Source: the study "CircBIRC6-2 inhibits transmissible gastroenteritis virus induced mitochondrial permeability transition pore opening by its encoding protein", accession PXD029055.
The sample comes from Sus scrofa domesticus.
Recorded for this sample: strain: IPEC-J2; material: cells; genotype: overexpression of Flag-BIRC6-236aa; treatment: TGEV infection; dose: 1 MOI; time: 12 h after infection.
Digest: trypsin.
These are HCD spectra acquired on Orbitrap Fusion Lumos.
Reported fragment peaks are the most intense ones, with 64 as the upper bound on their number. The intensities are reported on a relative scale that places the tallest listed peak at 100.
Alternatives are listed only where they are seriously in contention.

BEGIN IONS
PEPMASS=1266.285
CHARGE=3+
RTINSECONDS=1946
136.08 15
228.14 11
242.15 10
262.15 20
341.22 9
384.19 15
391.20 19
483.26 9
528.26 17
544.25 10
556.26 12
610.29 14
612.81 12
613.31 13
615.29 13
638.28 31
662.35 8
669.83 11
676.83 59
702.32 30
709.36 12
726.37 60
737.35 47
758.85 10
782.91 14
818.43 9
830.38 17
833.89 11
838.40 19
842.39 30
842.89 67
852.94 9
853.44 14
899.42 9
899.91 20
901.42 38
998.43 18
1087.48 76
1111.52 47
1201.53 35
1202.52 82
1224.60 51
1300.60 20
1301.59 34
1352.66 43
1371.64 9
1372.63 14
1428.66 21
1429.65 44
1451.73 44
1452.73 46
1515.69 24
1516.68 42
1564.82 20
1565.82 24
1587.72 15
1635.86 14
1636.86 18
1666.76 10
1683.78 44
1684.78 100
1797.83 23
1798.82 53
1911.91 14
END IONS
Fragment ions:
* 262.15 = y2 +SR
* 391.20 = y3 +E
* 528.26 = y4 +H
* 615.29 = y5 +S
* 702.32 = y6 +S
* 830.38 = y7 +Q
* 901.42 = y8 +A
* 1087.48 = y10 +GE
* 544.25 = y10(2+)
* 1201.53 = y11 +N
* 1300.60 = y12 +V
* 1371.64 = y13 +A
* 1428.66 = y14 +G
* 1515.69 = y15 +S
* 1683.78 = y17 +PA
* 842.39 = y17(2+)
* 1798.82 = y18 +N(+0.98)
* 899.91 = y18(2+)
* 1911.91 = y19 +I
* 638.28 = b5
* 737.35 = b6 +V
* 838.40 = b7 +T
* 998.43 = b8 +C(+57.02)
* 1111.52 = b9 +L
* 556.26 = b9(2+)
* 1224.60 = b10 +L
* 612.81 = b10(2+)
* 1352.66 = b11 +Q
* 676.83 = b11(2+)
* 1451.73 = b12 +V
* 726.37 = b12(2+)
* 1564.82 = b13 +L
* 782.91 = b13(2+)
* 1635.86 = b14 +A
* 818.43 = b14(2+)
* 1666.76 = y17-17
* 833.89 = y17-17(2+)
* 852.94 = b15-18(2+)
* 610.29 = a5
* 709.36 = a6
* 228.14 = int QV
* 242.15 = int LQ
* 341.22 = int LQV
* 384.19 = int PASGA
* 483.26 = int PASGAV
* 136.08 = imm Y
* 613.31 = b10(2+) 13C
* 853.44 = b15-18(2+) 13C
* 1372.63 = y13 13C
* 1452.73 = b12 13C
* 1516.68 = y15 13C
* 1565.82 = b13 13C
* 1636.86 = b14 13C
Leading candidate: LEEEHVTC(+57.02)LLQVLASYIN(+0.98)PASGAVNGEAQSSHESR [possible]; or LEEEHVTC(+57.02)LLQVLASYINPASGAVN(+0.98)GEAQSSHESR [unlikely]; or LEEEHVTC(+57.02)LLQVLASYINPASGAVNGEAQSSHESR via the M+1 peak [unlikely]